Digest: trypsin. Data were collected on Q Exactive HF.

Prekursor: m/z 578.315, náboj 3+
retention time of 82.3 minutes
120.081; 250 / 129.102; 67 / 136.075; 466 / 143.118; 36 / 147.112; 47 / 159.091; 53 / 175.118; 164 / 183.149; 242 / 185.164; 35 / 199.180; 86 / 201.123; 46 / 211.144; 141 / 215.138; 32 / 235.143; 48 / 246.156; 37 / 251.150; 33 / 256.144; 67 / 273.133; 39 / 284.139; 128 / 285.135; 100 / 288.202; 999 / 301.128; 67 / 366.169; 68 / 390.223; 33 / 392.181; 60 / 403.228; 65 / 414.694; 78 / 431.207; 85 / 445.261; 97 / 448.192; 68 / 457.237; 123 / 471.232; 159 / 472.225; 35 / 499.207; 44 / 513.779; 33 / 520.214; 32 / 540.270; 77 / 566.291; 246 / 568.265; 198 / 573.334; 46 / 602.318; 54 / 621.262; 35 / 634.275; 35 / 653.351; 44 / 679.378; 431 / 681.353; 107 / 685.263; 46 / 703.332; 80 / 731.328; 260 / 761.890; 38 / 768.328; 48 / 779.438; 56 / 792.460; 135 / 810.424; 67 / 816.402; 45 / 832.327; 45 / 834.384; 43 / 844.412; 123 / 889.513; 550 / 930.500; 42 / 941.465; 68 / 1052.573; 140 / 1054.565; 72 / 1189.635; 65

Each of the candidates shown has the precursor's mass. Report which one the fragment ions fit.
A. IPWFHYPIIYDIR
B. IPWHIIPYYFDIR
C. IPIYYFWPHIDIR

Answer: A
Matched b and y ions stand at 17 for A, 6 for B and 6 for C.

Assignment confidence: 0.90
Annotation:
288.202 → y2
889.513 → y7
136.075 → Imm-Y
679.378 → y5
731.328 → internal PWFHY
120.081 → Imm-F
566.291 → y4
183.149 → a2
568.265 → internal PWFH
175.118 → y1
471.232 → b7^2
211.144 → b2
1052.573 → y8
792.460 → y6
284.139 → internal PW
844.412 → b6
681.353 → b5
285.135 → internal FH
445.261 → y7^2
431.207 → internal PWF
941.465 → b7
256.144 → internal PW-CO
301.128 → internal HY
810.424 → y12^2
1189.635 → y9
403.228 → y3
392.181 → internal IYD
602.318 → internal PIIYD
159.091 → Imm-W
653.351 → a5
273.133 → internal HY-CO
761.890 → y11^2
634.275 → internal WFHY